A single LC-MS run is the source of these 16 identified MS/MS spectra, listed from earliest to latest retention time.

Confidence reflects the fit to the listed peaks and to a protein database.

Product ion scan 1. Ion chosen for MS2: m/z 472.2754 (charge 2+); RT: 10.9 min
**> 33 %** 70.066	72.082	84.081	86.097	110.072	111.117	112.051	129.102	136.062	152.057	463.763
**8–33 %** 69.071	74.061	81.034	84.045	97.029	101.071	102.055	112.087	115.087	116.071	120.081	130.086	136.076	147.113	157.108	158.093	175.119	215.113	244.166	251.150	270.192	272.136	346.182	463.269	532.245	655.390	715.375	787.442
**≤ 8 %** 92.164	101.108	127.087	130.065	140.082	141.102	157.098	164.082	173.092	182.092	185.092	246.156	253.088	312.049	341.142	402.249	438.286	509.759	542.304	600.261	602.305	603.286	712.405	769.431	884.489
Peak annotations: immonium V at 72.082, immonium Q-NH3 at 84.045, immonium L/I at 86.097, immonium Q at 101.071, immonium R-NH3 at 112.087, y1-H2O at 157.108, y1-NH3 at 158.093, y1 at 175.119, y2-NH3 at 215.113, y3-NH3 at 272.136, y4 at 402.249, prec-H2O^2 at 463.269, prec-NH3^2 at 463.763, b5 at 542.304, b6 at 655.390, b7 at 712.405, b8 at 769.431, y8 at 787.442
Best match: RSVQALGGR, almost certain
Elemental formula: C38H70N16O12; Mass error: +0.4 ppm; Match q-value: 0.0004
Probably co-isolated: RLATESGPAGEGGGR (3+), giving b2 at 270.192, y4 at 346.182, y6 at 532.245, y7 at 603.286, b7 at 715.375

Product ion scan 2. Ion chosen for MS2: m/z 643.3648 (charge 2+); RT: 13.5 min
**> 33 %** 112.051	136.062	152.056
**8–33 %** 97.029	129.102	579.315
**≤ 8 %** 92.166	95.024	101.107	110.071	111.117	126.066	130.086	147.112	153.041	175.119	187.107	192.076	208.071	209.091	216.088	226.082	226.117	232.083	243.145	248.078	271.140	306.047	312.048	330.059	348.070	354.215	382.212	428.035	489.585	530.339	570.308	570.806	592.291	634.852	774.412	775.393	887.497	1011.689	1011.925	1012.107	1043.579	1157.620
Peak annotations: a1 at 101.107, y1-H2O at 129.102, y1-NH3 at 130.086, y1 at 147.112, b2-NH3 at 226.117, b2 at 243.145, b4-NH3 at 382.212, y4 at 530.339, b10^2 at 570.308, y10-NH3^2 at 570.806, y10^2 at 579.315, prec-NH3^2 at 634.852, y6 at 774.412, y7 at 887.497, y9 at 1043.579, y10 at 1157.620
Best match: KNGVLEDNLRK, highly likely
Elemental formula: C54H96N18O18; Mass error: +0.0 ppm; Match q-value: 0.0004

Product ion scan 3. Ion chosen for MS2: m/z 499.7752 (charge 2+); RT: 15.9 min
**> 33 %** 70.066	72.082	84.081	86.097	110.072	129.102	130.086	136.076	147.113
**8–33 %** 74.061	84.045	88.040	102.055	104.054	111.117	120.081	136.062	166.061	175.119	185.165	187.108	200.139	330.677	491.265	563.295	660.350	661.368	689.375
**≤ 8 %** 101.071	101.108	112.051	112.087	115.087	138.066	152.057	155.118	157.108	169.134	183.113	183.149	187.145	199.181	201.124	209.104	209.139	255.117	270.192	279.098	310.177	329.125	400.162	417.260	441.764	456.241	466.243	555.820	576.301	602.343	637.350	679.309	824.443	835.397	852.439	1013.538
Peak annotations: immonium Q-NH3 at 84.045, immonium K-NH3 at 84.081, immonium L/I at 86.097, immonium Q at 101.071, immonium K at 101.108, immonium R-NH3 at 112.087, immonium F at 120.081, y1-H2O at 129.102, y1-NH3 at 130.086, immonium Y at 136.076, y1 at 147.113, b2 at 270.192, y2 at 310.177, b3 at 417.260, prec-NH3^2 at 491.265, b5 at 602.343, b6 at 689.375, a7 at 824.443, b7 at 852.439
Best match: RLFQGSYK, almost certain
Elemental formula: C46H71N13O12; Mass error: +1.3 ppm; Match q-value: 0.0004

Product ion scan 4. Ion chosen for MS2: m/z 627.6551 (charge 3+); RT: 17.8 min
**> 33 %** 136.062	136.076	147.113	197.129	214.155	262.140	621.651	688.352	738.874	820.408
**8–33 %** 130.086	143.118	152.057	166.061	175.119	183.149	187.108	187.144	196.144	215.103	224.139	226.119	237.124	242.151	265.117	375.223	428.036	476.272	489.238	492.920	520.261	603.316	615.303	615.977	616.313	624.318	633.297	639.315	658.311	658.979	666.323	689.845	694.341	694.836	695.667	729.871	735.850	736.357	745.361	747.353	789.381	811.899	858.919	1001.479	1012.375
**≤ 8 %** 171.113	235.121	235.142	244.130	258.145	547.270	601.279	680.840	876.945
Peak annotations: y1-NH3 at 130.086, immonium Y at 136.076, y1 at 147.113, a2 at 214.155, b2-H2O at 224.139, internal YT-CO at 237.124, b2 at 242.151, y2-H2O at 244.130, y2 at 262.140, internal YT at 265.117, y3 at 375.223, y4 at 476.272, b4-NH3 at 489.238, y13^3 at 492.920, y14^3 at 547.270, b6-H2O at 616.313, prec-H2O^3 at 621.651, y10^2 at 624.318, y12^2 at 688.352, b12-H2O^2 at 694.341, b12-NH3^2 at 694.836, y13-H2O^2 at 729.871, y13^2 at 738.874, b13-NH3^2 at 745.361, y14-NH3^2 at 811.899, y14^2 at 820.408, b15-H2O^2 at 858.919, y15^2 at 876.945
Best match: QLYTGATHRDYVTLDK, almost certain
Elemental formula: C83H129N23O27; Mass error: +0.3 ppm; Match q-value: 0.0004

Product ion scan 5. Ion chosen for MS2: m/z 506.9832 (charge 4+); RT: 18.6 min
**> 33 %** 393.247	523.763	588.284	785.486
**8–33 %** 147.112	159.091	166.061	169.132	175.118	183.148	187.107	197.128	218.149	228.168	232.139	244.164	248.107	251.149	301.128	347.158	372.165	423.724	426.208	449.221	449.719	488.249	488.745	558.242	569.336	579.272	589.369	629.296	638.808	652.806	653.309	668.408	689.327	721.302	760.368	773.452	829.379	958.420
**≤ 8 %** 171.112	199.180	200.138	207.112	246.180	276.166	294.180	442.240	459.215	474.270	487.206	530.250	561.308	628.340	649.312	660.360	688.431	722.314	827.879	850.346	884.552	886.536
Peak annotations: y1 at 147.112, immonium W at 159.091, y2-H2O at 200.138, a2 at 207.112, y2 at 218.149, b3 at 372.165, y8^2 at 423.724, internal YHW at 487.206, y9^2 at 488.249, y10^2 at 523.763, a4 at 530.250, b4 at 558.242, y11^2 at 588.284, y12^2 at 652.806, y12^2 iso1 at 653.309, b5 at 721.302, b6 at 850.346
Best match: AYHWYEEAERQGSAEAK, almost certain
Elemental formula: C89H125N25O30; Mass error: +0.6 ppm; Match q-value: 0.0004

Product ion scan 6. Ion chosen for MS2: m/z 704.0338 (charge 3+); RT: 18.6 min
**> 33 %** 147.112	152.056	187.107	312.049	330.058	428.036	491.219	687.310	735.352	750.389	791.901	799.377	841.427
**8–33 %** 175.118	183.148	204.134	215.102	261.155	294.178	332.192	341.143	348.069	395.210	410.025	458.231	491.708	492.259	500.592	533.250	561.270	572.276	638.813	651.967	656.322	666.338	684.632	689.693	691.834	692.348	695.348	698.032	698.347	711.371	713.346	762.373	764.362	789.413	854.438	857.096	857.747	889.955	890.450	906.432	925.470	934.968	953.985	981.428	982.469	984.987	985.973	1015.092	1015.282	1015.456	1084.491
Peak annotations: y1 at 147.112, y2-NH3 at 187.107, y2 at 204.134, y3 at 261.155, y7^2 at 294.178, y4 at 332.192, prec-H2O^3 at 698.032, b6 at 711.371, b13^2 at 762.373, b15^2 at 854.438, b16^2 at 889.955, b16^2 iso1 at 890.450, b17^2 at 925.470, b18^2 at 953.985
Best match: TLRQPDRDSPEEVALAAGGK, highly likely
Elemental formula: C88H148N28O32; Mass error: -0.9 ppm; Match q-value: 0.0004

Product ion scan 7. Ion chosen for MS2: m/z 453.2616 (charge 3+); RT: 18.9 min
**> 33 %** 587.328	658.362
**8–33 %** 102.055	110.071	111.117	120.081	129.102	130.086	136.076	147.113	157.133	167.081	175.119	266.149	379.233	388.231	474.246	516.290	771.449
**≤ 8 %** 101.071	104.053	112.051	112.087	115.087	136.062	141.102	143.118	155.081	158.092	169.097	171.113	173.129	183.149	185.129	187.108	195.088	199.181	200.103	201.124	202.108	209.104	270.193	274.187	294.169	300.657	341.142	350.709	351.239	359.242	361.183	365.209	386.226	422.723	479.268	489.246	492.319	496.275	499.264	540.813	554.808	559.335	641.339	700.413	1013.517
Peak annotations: immonium Q at 101.071, immonium H at 110.071, immonium R-NH3 at 112.087, internal AP-CO at 141.102, internal AL-CO at 157.133, y1-NH3 at 158.092, internal AP at 169.097, y1 at 175.119, internal AL at 185.129, internal AQ at 200.103, b4^2 at 202.108, b2 at 209.104, internal APP at 266.149, y2 at 274.187, b6^2 at 294.169, b7^2 at 350.709, internal PPAL at 379.233, b8^2 at 386.226, y3 at 388.231, b5 at 474.246, internal PPALL at 492.319, y4-NH3 at 499.264, y4 at 516.290, a6 at 559.335, b6 at 587.328, y6-NH3 at 641.339, y6 at 658.362, b7 at 700.413, b8 at 771.449
Best match: HAPPALLAAQNVR, almost certain
Elemental formula: C60H100N20O16; Mass error: +0.3 ppm; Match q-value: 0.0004

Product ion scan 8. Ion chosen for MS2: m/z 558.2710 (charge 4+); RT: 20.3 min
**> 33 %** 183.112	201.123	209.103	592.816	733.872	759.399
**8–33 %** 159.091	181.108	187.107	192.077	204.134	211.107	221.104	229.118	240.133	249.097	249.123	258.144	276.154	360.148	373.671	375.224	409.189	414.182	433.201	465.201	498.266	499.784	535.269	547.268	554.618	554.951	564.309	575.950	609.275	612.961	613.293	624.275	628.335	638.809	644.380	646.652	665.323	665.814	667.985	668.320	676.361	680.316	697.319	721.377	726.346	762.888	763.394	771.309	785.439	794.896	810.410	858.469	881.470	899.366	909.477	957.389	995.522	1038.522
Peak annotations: immonium W at 159.091, a2 at 201.123, b2-H2O at 211.107, b2 at 229.118, y2-H2O at 258.144, y2 at 276.154, y3 at 375.224, y9^2 at 499.784, y10^2 at 564.309, y15^3 at 575.950, y11^2 at 592.816, b5-H2O at 624.275, y12^2 at 628.335, y17^3 at 667.985, y17^3 iso1 at 668.320, y13^2 at 721.377, y14-CH4SO^2 at 762.888, y14-CH4SO^2 iso1 at 763.394, b6-H2O at 771.309, y7 at 785.439, y14^2 at 794.896, b7-H2O at 957.389
Best match: EVFEHM(+15.99)WAGEGRPAEIVEK, almost certain
Elemental formula: C99H148N26O31S; Mass error: +1.1 ppm; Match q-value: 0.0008
Probably co-isolated: AHDGWLHVDAVQAAGK (3+), giving y2 at 204.134, b2 at 209.103, b6 at 680.316, y8 at 759.399, y9 at 858.469, y10 at 995.522

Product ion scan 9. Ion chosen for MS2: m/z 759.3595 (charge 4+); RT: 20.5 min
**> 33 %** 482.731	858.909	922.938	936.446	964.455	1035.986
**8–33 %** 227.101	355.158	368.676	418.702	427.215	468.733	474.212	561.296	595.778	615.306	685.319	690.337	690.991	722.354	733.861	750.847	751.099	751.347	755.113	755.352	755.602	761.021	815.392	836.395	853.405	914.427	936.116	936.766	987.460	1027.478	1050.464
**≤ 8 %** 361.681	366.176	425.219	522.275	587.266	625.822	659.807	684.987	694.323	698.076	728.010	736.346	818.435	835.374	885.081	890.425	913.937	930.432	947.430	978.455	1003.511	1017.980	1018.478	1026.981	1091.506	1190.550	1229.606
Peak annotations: internal PE at 227.101, internal QPE at 355.158, b6^2 at 361.681, b3 at 366.176, b7^2 at 418.702, b8^2 at 482.731, b4 at 522.275, y5 at 561.296, b10-NH3^2 at 587.266, b10^2 at 595.778, y10^2 at 625.822, b11^2 at 659.807, y6 at 690.337, y17^3 at 690.991, b12-H2O^2 at 694.323, b6 at 722.354, b18^3 at 728.010, y12^2 at 733.861, y13^2 at 815.392, b7 at 836.395, y7 at 853.405, y14^2 at 858.909, y22^3 at 890.425, y15-H2O^2 at 913.937, y15-NH3^2 at 914.427, y15^2 at 922.938, b8-NH3 at 947.430, b8 at 964.455, y16-H2O^2 at 978.455, y16^2 at 987.460, y17-H2O^2 at 1026.981, y17-NH3^2 at 1027.478, y17^2 at 1035.986, b18^2 at 1091.506, b10 at 1190.550
Best match: DLHRAENQPEQSYSERQLYESALDR, almost certain
Elemental formula: C127H196N40O47; Mass error: -2.9 ppm; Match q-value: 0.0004

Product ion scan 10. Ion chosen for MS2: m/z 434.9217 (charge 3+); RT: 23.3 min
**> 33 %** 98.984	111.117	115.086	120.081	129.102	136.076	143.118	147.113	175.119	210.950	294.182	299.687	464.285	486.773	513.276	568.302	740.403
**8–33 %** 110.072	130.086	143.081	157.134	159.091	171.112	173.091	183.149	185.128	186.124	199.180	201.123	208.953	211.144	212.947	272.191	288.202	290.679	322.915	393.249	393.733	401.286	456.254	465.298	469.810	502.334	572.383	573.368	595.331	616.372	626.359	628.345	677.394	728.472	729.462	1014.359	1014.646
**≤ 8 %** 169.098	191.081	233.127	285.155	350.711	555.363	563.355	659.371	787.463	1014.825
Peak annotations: immonium F at 120.081, y1-H2O at 129.102, y1-NH3 at 130.086, y1 at 147.113, internal GLN at 285.155, y2 at 294.182, y3 at 393.249, b4 at 456.254, y4 at 464.285, b5 at 513.276, y5 at 563.355, y11^2 at 595.331, b6 at 626.359, y6 at 677.394, b7 at 740.403
Best match: LRADGLNVAVFK, almost certain
Elemental formula: C59H99N17O16; Mass error: -1.8 ppm; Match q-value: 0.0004

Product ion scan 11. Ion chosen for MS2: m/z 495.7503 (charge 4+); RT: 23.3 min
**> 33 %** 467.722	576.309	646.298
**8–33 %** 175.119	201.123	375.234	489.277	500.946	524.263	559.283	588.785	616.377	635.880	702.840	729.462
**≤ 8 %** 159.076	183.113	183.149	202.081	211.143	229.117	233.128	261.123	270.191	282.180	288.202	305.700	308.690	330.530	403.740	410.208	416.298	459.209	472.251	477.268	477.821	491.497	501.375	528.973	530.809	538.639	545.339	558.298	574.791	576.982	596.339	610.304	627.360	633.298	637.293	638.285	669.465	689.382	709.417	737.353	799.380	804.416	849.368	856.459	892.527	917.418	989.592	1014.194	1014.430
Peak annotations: y1 at 175.119, internal LS-H2O at 183.113, internal LS at 201.123, internal SN at 202.081, internal DL at 229.117, y2-H2O at 270.191, y2 at 288.202, y3 at 375.234, b6^2 at 410.208, b7-NH3^2 at 459.209, b7^2 at 467.722, y4-NH3 at 472.251, y4 at 489.277, prec-NH3^4 at 491.497, b8^2 at 524.263, y5-H2O at 558.298, y5-NH3 at 559.283, y5 at 576.309, b9^2 at 588.785, b10-H2O^2 at 637.293, b10^2 at 646.298, b11^2 at 702.840, b12-H2O^2 at 737.353, y7 at 804.416, b7-NH3 at 917.418
Best match: RTFREEDLEDLSNSIR, almost certain
Elemental formula: C82H134N26O31; Mass error: +0.6 ppm; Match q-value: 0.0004

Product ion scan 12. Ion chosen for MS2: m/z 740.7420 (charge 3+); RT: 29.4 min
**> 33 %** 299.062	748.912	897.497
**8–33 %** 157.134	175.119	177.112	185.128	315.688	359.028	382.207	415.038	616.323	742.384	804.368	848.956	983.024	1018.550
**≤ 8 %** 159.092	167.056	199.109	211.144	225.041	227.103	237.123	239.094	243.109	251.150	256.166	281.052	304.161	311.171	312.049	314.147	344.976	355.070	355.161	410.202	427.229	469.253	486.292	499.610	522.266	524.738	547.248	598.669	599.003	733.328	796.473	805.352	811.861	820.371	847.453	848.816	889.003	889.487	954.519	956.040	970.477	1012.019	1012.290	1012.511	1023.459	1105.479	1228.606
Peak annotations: a2 at 157.134, y1 at 175.119, b2 at 185.128, internal IP at 211.144, internal AGN at 243.109, b3 at 256.166, b5-NH3 at 410.202, b5 at 427.229, y13^2 at 748.912, y16^2 at 897.497, y17^2 at 954.519, y18^2 at 983.024, y19^2 at 1018.550
Best match: ALAGNPSIPQALRDQISELAR, highly likely
Elemental formula: C95H162N30O31; Mass error: +0.9 ppm; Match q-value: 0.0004
Probably co-isolated: HLAFFPEQAANWAWQDER (3+), giving b2 at 251.150, y2 at 304.161, b4 at 469.253, y4 at 547.248, b5 at 616.323, y5 at 733.328, y6 at 804.368, b8 at 970.477

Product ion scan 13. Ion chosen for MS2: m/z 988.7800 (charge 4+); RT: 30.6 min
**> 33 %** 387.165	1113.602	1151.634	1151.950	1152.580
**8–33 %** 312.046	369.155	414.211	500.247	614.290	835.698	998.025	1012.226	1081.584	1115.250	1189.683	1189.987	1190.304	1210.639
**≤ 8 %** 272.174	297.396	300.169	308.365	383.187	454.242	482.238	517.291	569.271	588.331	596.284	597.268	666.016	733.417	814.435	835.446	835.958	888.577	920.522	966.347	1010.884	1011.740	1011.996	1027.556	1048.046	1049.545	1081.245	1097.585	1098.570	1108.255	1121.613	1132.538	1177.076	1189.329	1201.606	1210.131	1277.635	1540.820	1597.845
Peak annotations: internal WL-CO at 272.174, internal WL at 300.169, b3-H2O at 369.155, b3 at 387.165, internal WLN at 414.211, b4-H2O at 482.238, b4 at 500.247, y5 at 517.291, y6 at 588.331, b5-H2O at 596.284, b5-NH3 at 597.268, b5 at 614.290, y14^2 at 733.417, y8 at 814.435, y19^2 at 998.025, b19-NH3^2 at 1048.046, y30^3 at 1081.245, y30^3 iso1 at 1081.584, y11 at 1097.585, y31^3 at 1113.602, y32^3 at 1151.634, y33^3 at 1189.329, y23-NH3^2 at 1201.606, y23^2 at 1210.131
Best match: EAWLNPPDLVRIEPEVVPGYPDRVLPVSPEAGAELK, highly likely
Elemental formula: C181H283N45O54; Mass error: +3.2 ppm; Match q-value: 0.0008

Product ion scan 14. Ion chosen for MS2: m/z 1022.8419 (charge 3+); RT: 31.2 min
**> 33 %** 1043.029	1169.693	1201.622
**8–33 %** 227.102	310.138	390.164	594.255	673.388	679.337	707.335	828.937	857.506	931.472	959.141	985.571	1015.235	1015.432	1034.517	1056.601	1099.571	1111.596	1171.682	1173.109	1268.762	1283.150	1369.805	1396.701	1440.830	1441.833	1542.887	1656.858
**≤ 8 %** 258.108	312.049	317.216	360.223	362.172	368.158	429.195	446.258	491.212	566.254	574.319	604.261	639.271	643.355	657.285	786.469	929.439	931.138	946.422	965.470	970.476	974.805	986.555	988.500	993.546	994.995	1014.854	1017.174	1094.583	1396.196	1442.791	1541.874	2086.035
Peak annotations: b3-H2O at 258.108, y3 at 360.223, internal YGF at 368.158, internal PEY at 390.164, internal PTTE at 429.195, internal TPEY at 491.212, internal PEYGF at 594.255, y5 at 643.355, internal PTTEPM at 657.285, internal PEYGFL at 707.335, y14^2 at 828.937, y24^3 at 931.138, y24^3 iso1 at 931.472, y18-NH3^2 at 1034.517, y18^2 at 1043.029, y9-NH3 at 1094.583, y19^2 at 1099.571, y9 at 1111.596, y20^2 at 1173.109, y21^2 at 1201.622, y22^2 at 1283.150, y24^2 at 1396.196, y24^2 iso1 at 1396.701, y14 at 1656.858
Best match: SSTPEYGFLPTTEPMGFLPTRNPWNVK, highly likely
Elemental formula: C141H208N34O41S; Mass error: +2.7 ppm; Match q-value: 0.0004
Probably co-isolated: AGDGTTTATVLAQAIVQEGLK (2+), giving y3 at 317.216, y4 at 446.258, y5 at 574.319, y6 at 673.388, y7 at 786.469, y8 at 857.506, y9 at 985.571, y10 at 1056.601, y11 at 1169.693, y12 at 1268.762, y13 at 1369.805, y14 at 1440.830

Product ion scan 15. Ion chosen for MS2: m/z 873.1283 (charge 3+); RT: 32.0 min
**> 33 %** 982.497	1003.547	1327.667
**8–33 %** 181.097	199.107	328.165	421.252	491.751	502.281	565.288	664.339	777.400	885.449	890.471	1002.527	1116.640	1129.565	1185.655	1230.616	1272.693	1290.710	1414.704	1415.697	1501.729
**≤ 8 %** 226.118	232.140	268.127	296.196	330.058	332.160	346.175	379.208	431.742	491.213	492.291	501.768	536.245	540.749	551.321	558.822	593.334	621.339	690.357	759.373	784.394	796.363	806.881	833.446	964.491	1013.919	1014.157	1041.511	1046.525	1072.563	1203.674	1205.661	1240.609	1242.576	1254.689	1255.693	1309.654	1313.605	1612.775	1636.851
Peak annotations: internal PT-H2O at 181.097, internal PT at 199.107, y2 at 232.140, internal PTF-H2O at 328.165, internal PTF at 346.175, y3 at 379.208, b4 at 421.252, internal PTYE at 491.213, y8^2 at 491.751, y4 at 492.291, b10^2 at 502.281, b11^2 at 558.822, y9^2 at 565.288, b12-H2O^2 at 593.334, y5 at 621.339, y11^2 at 664.339, b7 at 690.357, b8-H2O at 759.373, y6 at 784.394, y7 at 885.449, b9 at 890.471, y8-H2O at 964.491, y8 at 982.497, b10 at 1003.547, b11 at 1116.640, y9 at 1129.565, b12-H2O at 1185.655, b12 at 1203.674, y10 at 1230.616, b13-H2O at 1272.693, b13 at 1290.710, y11-H2O at 1309.654, y11 at 1327.667, y12 at 1414.704, y12 iso1 at 1415.697, y13 at 1501.729
Best match: AVLHPGDSILLSSPTFPTYEIFGR, almost certain
Elemental formula: C122H185N29O35; Mass error: +1.6 ppm; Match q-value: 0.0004

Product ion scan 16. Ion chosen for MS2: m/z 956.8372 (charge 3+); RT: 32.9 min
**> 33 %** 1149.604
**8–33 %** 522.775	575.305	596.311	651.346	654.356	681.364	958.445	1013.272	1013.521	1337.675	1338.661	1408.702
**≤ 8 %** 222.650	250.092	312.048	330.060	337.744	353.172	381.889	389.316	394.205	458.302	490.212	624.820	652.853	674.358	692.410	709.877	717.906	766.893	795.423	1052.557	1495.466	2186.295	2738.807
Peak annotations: internal PPQA at 394.205, y4 at 458.302, b10^2 at 522.775, y11^2 at 575.305, b11^2 at 596.311, b6 at 651.346, b12^2 at 652.853, internal PPQAFL at 654.356, b13^2 at 681.364, y6 at 692.410, y10 at 1052.557, y11 at 1149.604, y13 at 1337.675, y14 at 1408.702
Best match: IETHGIPPQAFLGVAGMPGMTAYAGLLR, highly likely
Elemental formula: C130H206N34O35S2; Mass error: +2.5 ppm; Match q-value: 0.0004

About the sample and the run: Organism(s): Caulobacter vibrioides NA1000. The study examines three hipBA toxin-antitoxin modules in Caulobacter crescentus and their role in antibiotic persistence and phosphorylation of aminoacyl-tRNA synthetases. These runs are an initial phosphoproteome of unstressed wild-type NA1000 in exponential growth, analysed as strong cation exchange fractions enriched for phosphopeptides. Cells lysed by pressure disruption, TCA/acetone protein precipitation, Lys-C/trypsin digestion, SCX fractionation, Fe-IMAC phosphopeptide enrichment; nano-LC C18 reversed phase, Q Exactive data-dependent MS/MS, positive mode. Recorded for this sample: strain: NA1000; material: cells; genotype: wild type; time: exponential phase; medium: PYE; extract: SCX fraction, IMAC phosphopeptide enrichment. Proteins were proteolysed with trypsin. Fragmentation was carried out by HCD, with Q Exactive as the instrument.